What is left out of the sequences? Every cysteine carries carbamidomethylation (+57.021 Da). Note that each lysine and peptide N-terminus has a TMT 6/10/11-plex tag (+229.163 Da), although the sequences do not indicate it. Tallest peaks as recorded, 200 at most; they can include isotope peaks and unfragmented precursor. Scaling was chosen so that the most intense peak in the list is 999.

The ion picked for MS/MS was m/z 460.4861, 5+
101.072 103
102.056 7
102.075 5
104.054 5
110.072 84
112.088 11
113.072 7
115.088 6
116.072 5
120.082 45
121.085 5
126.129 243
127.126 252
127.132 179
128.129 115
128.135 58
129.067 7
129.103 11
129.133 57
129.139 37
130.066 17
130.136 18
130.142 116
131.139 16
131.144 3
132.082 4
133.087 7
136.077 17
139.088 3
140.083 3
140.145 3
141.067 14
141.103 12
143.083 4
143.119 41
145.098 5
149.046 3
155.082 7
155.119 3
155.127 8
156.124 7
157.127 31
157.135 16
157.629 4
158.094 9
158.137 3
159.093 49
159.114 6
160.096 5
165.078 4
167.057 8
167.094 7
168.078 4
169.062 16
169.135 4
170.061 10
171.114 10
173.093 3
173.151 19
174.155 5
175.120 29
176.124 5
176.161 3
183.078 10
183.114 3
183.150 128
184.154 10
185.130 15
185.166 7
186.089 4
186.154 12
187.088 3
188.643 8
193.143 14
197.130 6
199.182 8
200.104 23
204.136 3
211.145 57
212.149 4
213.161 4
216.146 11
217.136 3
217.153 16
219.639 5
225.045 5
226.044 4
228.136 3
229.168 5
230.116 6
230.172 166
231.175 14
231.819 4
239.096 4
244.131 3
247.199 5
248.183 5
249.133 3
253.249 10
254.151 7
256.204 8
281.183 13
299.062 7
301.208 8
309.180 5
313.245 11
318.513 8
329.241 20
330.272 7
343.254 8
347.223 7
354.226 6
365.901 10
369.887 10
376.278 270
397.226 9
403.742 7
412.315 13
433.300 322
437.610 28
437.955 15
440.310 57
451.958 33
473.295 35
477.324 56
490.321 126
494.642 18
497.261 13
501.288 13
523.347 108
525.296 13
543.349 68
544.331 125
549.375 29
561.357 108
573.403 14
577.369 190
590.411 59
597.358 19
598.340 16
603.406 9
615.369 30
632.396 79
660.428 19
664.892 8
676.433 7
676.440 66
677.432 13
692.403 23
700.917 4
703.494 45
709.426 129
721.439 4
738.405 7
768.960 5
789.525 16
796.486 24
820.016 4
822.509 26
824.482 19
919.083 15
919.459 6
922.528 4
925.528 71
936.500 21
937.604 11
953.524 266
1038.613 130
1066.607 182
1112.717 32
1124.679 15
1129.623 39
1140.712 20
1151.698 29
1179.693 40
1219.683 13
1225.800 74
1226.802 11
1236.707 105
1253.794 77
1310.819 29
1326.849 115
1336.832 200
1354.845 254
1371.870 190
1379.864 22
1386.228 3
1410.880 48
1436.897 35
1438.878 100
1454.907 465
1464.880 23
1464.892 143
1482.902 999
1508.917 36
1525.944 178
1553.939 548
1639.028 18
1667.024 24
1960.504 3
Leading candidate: GKRPGWLTQALAQGK
Conf.: 0.99
Modified residues: only the fixed ones; Molecular formula: C96[13C]12H179N26[15N]3O25; Monoisotopic mass: 2297.3941 Da; Precursor error: +0.0 ppm; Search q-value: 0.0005; Source protein: H-NS histone family protein (H16_B0227, Q0K4P6); Species: Cupriavidus necator; Neutral mass: 2297.394 Da
Ion assignments: imm. Q at 101.072 | imm. Q 13C at 102.075 | imm. R-NH3 at 112.088 | tag reporter at 126.129 | tag reporter at 127.126 | tag reporter at 127.132 | tag reporter at 128.129 | tag reporter at 128.135 | tag reporter at 129.133 | tag reporter at 129.139 | tag reporter at 130.136 | tag reporter at 130.142 | tag reporter at 131.139 | tag reporter at 131.144 | int(PG) at 155.082 | int(AL-CO) at 157.135 | int(QG-CO) at 158.094 | int(AL-CO) 13C at 158.137 | imm. W at 159.093 | imm. W 13C at 160.096 | int(AL) at 185.130 | int(QG) at 186.089 | y1(2+) at 188.643 | int(QA) at 200.104 | y2(2+) at 217.153 | int(TQ) at 230.116 | tag ion at 230.172 | tag ion 13C at 231.175 | y3(2+) at 281.183 | y1 at 376.278 | y2 at 433.300 | int(RPGW) at 497.261 | y3-H2O at 543.349 | y3-NH3 at 544.331 | y3 at 561.357 | y4-NH3 at 615.369 | y4 at 632.396 | y11-H2O(2+) at 692.403 | b10-NH3(2+) at 768.960 | b5-NH3 at 937.604 | a6 at 1112.717 | b6 at 1140.712 | a7 at 1225.800 | a7 13C at 1226.802 | b7 at 1253.794 | a8 at 1326.849 | b8-H2O at 1336.832 | b8 at 1354.845 | a9 at 1454.907 | b9-H2O at 1464.880 | b9 at 1482.902 | a10 at 1525.944 | b10 at 1553.939 | a11 at 1639.028 | b11 at 1667.024

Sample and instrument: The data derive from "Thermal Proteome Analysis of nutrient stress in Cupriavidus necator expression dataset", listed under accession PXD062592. The specimen is from Cupriavidus necator H16. Sample conditions: strain: H16; material: cells. Proteins were proteolysed with trypsin. The mass spectrometer used for acquisition was Q Exactive. Charge deconvolution was applied to those fragments whose charge was readable.